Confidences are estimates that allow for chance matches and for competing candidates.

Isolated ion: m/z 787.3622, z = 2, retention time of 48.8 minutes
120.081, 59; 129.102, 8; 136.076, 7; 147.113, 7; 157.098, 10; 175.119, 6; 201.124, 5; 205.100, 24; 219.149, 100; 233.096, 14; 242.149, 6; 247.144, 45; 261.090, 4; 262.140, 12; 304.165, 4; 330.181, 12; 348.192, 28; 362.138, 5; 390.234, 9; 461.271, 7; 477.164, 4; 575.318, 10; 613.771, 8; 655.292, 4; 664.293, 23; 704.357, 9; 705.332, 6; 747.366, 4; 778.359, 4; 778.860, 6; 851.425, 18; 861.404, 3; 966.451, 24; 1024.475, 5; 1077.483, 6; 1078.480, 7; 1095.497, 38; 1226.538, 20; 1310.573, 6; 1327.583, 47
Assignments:
| m/z | ion |
|---|---|
| 219.149 | a2 |
| 120.081 | immonium F |
| 1327.583 | y11 |
| 247.144 | b2 |
| 1095.497 | y9 |
| 348.192 | b3 |
| 205.100 | TM-CO internal |
| 966.451 | y8 |
| 664.293 | y11++ |
| 1226.538 | y10 |
| 851.425 | y7 |
| 233.096 | TM internal |
| 330.181 | b3-H2O |
| 262.140 | y2 |
| 575.318 | y5 |
| 390.234 | y3 |
| 704.357 | y6 |
| 613.771 | y10++ |
| 129.102 | y1-H2O |
| 461.271 | y4 |
| 1078.480 | y9-H2O M+1 |
| 147.113 | y1 |
| 1077.483 | y9-H2O |
| 778.860 | precursor-H2O++ M+1 |
| 201.124 | VT internal |
| 362.138 | TME internal |
| 655.292 | y11-H2O++ |
| 477.164 | TMED internal |
| 778.359 | precursor-H2O++ |
| 261.090 | ME internal |
Interpretation: FVTMEDFENAKDK (high, 99%)
Mods: none | Chemical formula: C69H104N16O24S | Intensity explained: 91% | Bond coverage: 11 of 12 | Species: Paracoccus denitrificans | Neutral mass: 1572.710 Da

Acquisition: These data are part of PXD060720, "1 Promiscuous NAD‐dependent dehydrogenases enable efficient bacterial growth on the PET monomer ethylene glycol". This one is from Paracoccus denitrificans SD1. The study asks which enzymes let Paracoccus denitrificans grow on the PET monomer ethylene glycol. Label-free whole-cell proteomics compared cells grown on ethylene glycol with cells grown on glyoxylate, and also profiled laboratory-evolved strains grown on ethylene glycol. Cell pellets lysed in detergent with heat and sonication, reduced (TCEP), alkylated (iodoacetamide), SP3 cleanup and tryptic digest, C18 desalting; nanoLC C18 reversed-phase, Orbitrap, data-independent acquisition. Experimental condition: material: cells. The digesting enzyme was trypsin. The fragmentation method was HCD, and the measurements were made on Orbitrap Exploris 480.